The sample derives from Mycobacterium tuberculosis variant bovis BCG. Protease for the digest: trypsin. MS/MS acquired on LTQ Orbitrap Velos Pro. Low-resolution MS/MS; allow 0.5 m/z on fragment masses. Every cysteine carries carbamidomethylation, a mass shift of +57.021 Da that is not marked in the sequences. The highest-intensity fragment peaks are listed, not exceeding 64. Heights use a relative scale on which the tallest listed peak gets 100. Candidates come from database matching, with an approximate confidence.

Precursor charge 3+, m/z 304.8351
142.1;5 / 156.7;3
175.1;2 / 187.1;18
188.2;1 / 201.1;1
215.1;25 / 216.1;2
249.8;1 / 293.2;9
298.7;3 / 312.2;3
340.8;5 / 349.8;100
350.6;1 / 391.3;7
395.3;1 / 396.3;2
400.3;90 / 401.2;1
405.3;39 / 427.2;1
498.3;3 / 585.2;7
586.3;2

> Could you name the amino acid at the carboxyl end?
Arginine (R).

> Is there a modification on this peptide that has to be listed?
No, nothing to report.

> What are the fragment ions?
{"312.2": "y2", "156.7": "y2^2+", "498.3": "y4", "585.2": "y5", "293.2": "y5^2+", "349.8": "y6^2+", "400.3": "y7^2+", "215.1": "b2", "340.8": "y6-H2O^2+", "391.3": "y7-H2O^2+", "187.1": "a2", "586.3": "y5 isotope"}

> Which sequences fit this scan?
ITLSADHR (99%)

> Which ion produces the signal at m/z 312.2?
For m/z 312.2, the assignment is y2: the last 2 residues (HR), charge 1+.